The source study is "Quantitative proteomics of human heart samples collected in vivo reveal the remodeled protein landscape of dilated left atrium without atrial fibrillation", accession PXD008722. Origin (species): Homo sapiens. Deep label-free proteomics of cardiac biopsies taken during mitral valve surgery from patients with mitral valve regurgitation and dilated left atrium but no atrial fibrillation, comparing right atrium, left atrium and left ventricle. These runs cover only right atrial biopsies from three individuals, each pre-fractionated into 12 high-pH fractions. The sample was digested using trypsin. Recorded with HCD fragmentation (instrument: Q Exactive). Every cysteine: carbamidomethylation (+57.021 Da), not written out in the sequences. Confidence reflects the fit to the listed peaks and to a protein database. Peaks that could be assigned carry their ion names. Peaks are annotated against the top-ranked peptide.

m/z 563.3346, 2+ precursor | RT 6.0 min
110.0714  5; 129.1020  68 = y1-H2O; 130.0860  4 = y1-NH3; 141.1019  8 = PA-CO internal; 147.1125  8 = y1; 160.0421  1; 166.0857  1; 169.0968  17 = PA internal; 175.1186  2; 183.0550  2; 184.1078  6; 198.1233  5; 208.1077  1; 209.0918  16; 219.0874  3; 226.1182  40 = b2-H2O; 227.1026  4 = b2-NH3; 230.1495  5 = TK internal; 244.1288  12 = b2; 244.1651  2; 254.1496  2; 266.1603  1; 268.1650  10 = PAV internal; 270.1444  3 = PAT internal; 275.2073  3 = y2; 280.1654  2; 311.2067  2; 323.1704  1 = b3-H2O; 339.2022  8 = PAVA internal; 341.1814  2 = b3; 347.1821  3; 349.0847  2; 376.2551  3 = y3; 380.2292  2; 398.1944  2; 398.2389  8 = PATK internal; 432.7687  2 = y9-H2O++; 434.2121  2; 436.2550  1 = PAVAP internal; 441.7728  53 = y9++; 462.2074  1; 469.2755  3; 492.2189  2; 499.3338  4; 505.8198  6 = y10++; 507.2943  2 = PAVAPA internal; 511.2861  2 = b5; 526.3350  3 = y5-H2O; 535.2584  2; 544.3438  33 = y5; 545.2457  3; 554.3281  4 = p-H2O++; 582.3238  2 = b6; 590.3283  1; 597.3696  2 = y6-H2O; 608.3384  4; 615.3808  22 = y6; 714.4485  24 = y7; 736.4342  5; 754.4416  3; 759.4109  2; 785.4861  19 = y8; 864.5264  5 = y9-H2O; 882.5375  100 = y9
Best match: DKPAVAPATKK (99%)
PTMs: none; Chemical formula: C50H88N14O15; Precursor mass error: -0.6 ppm; Cleavages seen: 9 of 10; Protein: Titin (TTN, Q8WZ42); Protein's organism: Homo sapiens; Precursor neutral mass: 1124.655 Da; Stretches of unproven order: P7-A8